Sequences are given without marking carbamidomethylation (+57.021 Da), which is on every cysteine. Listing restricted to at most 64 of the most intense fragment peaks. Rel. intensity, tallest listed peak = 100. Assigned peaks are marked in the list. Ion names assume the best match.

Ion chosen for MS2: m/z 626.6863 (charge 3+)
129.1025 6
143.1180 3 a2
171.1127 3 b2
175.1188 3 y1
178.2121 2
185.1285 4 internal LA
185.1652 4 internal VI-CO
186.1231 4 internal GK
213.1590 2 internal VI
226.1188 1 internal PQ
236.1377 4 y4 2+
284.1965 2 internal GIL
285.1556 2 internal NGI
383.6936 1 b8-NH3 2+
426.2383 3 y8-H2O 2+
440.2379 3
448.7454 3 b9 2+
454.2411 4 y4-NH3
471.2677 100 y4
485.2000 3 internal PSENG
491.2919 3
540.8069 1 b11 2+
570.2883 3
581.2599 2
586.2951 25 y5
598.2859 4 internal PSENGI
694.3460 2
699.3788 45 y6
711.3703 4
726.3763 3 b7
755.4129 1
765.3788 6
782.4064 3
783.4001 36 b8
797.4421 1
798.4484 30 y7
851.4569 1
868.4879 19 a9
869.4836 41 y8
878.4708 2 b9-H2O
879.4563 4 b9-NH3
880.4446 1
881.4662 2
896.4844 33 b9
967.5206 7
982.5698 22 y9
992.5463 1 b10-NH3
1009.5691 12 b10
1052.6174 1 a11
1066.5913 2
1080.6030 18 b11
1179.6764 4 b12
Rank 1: IGKPSENGILAVIDPQAR (secure)
Elemental formula: C82H140N24O26
Error: +0.0 ppm
Matched intensity: 90%
Backbone bonds with an ion: 10 of 17
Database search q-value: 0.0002
Measured neutral mass: 1877.037 Da

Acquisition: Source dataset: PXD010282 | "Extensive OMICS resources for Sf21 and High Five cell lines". Organisms in this study: Spodoptera frugiperda and Trichoplusia ni. Recorded for this sample: strain: High Five; material: cells; extract: tryptic peptides, high pH reversed-phase prefractionated; method: MaxQuant Andromeda peak list, HCD FTMS. Digestion protease: trypsin. Peaks come from MaxQuant's processed lists, in which most multiply charged fragments are given as 1+.